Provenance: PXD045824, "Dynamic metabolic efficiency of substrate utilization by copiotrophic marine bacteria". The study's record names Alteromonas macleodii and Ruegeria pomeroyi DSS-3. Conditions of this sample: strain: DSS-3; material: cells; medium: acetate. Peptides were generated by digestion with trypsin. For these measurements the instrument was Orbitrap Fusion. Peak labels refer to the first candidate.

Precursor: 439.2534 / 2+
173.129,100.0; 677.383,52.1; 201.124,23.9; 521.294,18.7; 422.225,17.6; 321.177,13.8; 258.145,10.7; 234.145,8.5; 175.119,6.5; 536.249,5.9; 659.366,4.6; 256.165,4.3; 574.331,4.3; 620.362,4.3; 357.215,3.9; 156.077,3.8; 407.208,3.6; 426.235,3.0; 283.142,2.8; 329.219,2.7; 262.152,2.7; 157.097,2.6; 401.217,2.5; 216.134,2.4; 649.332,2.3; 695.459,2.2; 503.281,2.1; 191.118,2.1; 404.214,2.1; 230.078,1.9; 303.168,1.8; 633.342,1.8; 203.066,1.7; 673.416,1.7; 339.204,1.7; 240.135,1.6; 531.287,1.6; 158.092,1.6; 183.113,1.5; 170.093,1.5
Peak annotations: 234.15 y(2), 321.18 y(3), 422.23 y(4), 521.29 y(5), 620.36 y(6), 677.38 y(7), 201.12 b(2), 258.15 b(3), 357.22 b(4), 216.13 y(2)-H2O, 303.17 y(3)-H2O, 404.21 y(4)-H2O, 503.28 y(5)-H2O, 183.11 b(2)-H2O, 240.14 b(3)-H2O, 339.20 b(4)-H2O, 173.13 a(2), 329.22 a(4), 157.10 internal GV, 256.17 internal GVV
Best hit: SLGVVTSSK
Match probability: 0.99
Alternatives: none
Molecular formula: C37H68N10O14; Theoretical neutral mass: 876.4916 Da; Bonds covered: 6 of 8; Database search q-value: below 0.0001; Protein match: Nif-specific regulatory protein (ntrX, Q5LRP0); Residues: 446-454; Taxon: Ruegeria pomeroyi; Measured neutral mass: 876.492 Da
Looks chimeric with: GGDLEMTR, charge 2, m/z 439.71; its peaks: 175.12 y(1), 230.08 b(3), 407.21 y(3), 536.25 y(4), 649.33 y(5)